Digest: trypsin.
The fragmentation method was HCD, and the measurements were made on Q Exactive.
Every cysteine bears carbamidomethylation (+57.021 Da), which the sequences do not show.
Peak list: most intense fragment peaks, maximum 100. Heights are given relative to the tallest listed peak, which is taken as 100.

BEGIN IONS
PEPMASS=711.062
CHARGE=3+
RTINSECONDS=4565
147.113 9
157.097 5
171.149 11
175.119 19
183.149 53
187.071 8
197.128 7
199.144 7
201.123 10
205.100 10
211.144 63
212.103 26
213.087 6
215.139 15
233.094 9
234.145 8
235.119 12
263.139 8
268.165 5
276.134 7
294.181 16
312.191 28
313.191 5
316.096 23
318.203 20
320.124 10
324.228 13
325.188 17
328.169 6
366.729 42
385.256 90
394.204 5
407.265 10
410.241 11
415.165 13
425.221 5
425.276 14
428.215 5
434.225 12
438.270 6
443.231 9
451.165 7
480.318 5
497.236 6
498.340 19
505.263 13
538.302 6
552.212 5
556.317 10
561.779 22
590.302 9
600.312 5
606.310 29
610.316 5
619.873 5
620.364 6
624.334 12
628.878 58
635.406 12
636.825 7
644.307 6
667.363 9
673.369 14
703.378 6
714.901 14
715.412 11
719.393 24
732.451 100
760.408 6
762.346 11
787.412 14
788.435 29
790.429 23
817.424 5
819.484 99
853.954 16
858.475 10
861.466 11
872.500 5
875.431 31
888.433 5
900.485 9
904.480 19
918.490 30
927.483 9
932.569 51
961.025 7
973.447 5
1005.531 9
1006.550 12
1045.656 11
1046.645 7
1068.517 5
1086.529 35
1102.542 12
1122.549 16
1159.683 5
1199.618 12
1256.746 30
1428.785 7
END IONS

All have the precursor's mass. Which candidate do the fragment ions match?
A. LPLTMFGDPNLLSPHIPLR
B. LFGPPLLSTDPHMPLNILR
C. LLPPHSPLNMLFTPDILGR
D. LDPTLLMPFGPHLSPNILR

Option A.

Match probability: 0.90
Could also be: PLLTMFGDPNLLSPHIPLR [0.10]
Assigned peaks for the leading candidate:
175.119 → y1
183.149 → a2
197.128 → int(LT-H2O)
201.123 → int(LS)
205.100 → int(TM-CO)
211.144 → b2
212.103 → int(PN)
213.087 → int(DP)
215.139 → int(LT)
233.094 → int(TM)
235.119 → int(PH)
294.181 → int(PLT-H2O)
312.191 → int(PLT)
318.203 → y5++
320.124 → int(FGD)
324.228 → b3
325.188 → int(PNL)
366.729 → y6++
385.256 → y3
407.265 → b4-H2O
410.241 → y7++
425.276 → b4
438.270 → int(PNLL)
443.231 → int(PLTM)
451.165 → int(MFGD)
498.340 → y4
538.302 → b5-H2O
556.317 → b5
590.302 → int(PLTMF)
619.873 → y11-H2O++
620.364 → y11-NH3++
628.878 → y11++
673.369 → y18+++
703.378 → b6
714.901 → y13++
732.451 → y6
760.408 → b7
788.435 → y14++
817.424 → b15++
819.484 → y7
853.954 → y15++
875.431 → b8
904.480 → y16++
932.569 → y8
961.025 → y17++
1045.656 → y9
1068.517 → b10-H2O
1086.529 → b10
1199.618 → b11
1256.746 → y11
1428.785 → y13